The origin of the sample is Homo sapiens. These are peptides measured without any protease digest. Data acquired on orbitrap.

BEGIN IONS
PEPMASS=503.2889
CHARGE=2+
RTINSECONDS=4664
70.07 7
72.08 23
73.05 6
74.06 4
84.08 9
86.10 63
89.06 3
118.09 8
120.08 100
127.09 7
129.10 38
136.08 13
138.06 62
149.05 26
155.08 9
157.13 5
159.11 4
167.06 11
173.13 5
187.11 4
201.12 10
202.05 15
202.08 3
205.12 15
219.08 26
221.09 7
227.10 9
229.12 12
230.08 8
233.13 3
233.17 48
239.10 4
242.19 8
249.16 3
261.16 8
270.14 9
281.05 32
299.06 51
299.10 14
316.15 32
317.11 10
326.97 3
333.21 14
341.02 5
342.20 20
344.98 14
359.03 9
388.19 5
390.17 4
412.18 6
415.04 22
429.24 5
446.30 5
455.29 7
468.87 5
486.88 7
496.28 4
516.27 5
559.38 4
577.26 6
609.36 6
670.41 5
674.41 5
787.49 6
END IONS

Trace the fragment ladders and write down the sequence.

The 2+ precursor at m/z 503.2889 corresponds to a neutral mass of 1004.563 Da.

The y ladder begins at 19.018 (water plus a proton) and is read from the C-terminus:
y1 118.09: +99.07 = V
y2 205.12: +87.03 = S
y3 333.21: +128.09 = K
y4 446.30: +113.09 = L/I
y5 559.38: +113.08 = L/I
y6 674.41: +115.03 = D
y7 787.49: +113.08 = L/I
From the last y ion to the intact peptide (MH+): 218.08 = a gap (could be A + M(+15.99), or M + S, in either order)

Partial sequence: [218.08 Da]LDLLKSV. I and L are not distinguished.

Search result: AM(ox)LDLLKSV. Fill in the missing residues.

218.08 = AM(ox) (calculated 218.073)
Total: 1004.558 Da calculated, 1004.563 Da from the precursor.

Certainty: firm, 99%
Assigned peaks: L/I immonium = 86.10 | b(2) = 219.08 | V immonium = 72.08 | y(2) = 205.12 | y(3) = 333.21 | K-NH3 immonium = 84.08 | b(2)-CH4SO = 155.08 | y(1) = 118.09 | b(6)-CH4SO = 609.36 | y(7) = 787.49 | y(6) = 674.41 | y(4) = 446.30 | y(5) = 559.38 | b(5)-CH4SO = 496.28 | y(2)-H2O = 187.11